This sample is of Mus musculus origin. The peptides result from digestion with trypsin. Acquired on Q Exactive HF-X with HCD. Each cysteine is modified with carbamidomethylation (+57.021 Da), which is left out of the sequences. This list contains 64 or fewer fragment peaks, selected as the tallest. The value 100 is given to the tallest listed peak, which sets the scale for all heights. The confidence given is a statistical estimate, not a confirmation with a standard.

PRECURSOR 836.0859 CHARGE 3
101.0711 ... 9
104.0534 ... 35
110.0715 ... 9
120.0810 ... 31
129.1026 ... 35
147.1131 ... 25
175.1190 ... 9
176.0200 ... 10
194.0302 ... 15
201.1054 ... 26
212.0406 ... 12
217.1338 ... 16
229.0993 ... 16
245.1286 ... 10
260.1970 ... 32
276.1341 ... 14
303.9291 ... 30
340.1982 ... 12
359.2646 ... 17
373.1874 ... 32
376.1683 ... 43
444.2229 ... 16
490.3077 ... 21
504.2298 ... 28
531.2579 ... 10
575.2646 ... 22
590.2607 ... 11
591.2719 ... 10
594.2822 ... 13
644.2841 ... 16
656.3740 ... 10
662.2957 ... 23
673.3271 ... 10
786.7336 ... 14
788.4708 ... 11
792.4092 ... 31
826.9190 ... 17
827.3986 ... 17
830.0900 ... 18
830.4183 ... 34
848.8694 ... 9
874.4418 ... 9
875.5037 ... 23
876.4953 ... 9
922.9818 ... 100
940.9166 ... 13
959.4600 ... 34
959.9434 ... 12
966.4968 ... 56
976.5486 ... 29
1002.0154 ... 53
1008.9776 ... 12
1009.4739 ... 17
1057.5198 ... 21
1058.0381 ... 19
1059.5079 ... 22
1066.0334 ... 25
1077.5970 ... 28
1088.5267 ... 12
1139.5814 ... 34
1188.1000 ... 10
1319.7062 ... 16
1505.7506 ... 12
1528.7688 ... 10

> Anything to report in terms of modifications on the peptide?
Nope.

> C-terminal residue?
K, that is, lysine.

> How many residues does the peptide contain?
Length: 26 residues.

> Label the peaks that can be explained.
147.1131 [y1 +K], 260.1970 [y2 +I], 359.2646 [y3 +V], 490.3077 [y4 +M], 788.4708 [y7 +AQV], 875.5037 [y8 +S], 976.5486 [y9 +T], 1077.5970 [y10 +T], 1319.7062 [y14], 1505.7506 [y16 +GE], 874.4418 [y19++ +GGK], 922.9818 [y20++ +P], 966.4968 [y21++ +S], 1002.0154 [y22++ +A], 1066.0334 [y23++ +Q], 1139.5814 [y24++ +F], 1188.1000 [y25++ +P], 792.4092 [y25+++], 229.0993 [b2 +MP], 376.1683 [b3 +F], 504.2298 [b4 +Q], 575.2646 [b5 +A], 662.2957 [b6 +S], 594.2822 [b12++], 1008.9776 [b22++], 129.1026 [y1-H2O], 1057.5198 [y23-NH3++], 644.2841 [b6-H2O], 201.1054 [a2], 830.0900 [parent-H2O+++], 830.4183 [parent-NH3+++], 217.1338 [int. PF-CO], 245.1286 [int. PF], 276.1341 [int. FQ], 340.1982 [int. PGGK], 373.1874 [int. PFQ], 444.2229 [int. PFQA], 531.2579 [int. PFQAS], 101.0711 [Q immonium], 104.0534 [M immonium], 120.0810 [F immonium], 1009.4739 [b22++ 13C]

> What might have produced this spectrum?
MPFQASPGGKGEGGGATTSAQVMVIK (prob. 0.99)